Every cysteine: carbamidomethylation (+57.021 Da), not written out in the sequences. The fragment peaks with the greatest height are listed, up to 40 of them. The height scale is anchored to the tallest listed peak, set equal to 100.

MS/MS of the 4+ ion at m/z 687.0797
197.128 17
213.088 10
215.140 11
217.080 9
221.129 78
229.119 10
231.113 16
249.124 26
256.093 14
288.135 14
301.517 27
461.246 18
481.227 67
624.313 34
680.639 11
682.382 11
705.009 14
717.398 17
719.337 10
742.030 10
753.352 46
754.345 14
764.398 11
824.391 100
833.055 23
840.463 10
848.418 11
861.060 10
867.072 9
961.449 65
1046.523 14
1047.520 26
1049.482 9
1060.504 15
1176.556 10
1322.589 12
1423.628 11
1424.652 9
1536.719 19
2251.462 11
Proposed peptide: FTGSEIASRFPDFDTIHAEYTGQR
Reliability: high, 90%
PTMs: none
Formula: C122H177N33O40
Theoretical neutral mass: 2744.2831 Da
Precursor mass error: +2.4 ppm
Cleavages seen: 8 of 23
Observed mass: 2744.290 Da
Order not shown by the fragments: F1-T2, G3-E5, I6-D12, F13-I16, T21-R24
Peak annotations: 197.128 = TI-H2O internal, 213.088 = PD internal, 215.140 = TI internal, 217.080 = SE internal, 221.129 = a2, 231.113 = b2-H2O, 249.124 = b2, 288.135 = b3-H2O, 461.246 = y4, 481.227 = y8(2+), 624.313 = y5, 719.337 = y12(2+), 742.030 = y19(3+), 753.352 = y6, 824.391 = y7, 833.055 = y22(3+), 961.449 = y8, 1176.556 = b11-NH3

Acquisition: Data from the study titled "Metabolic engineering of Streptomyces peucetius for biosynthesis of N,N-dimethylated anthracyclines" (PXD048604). The specimen is from Streptomyces peucetius subsp. caesius. The protein sample was treated with trypsin for digestion. Run on Q Exactive HF, fragmented with HCD.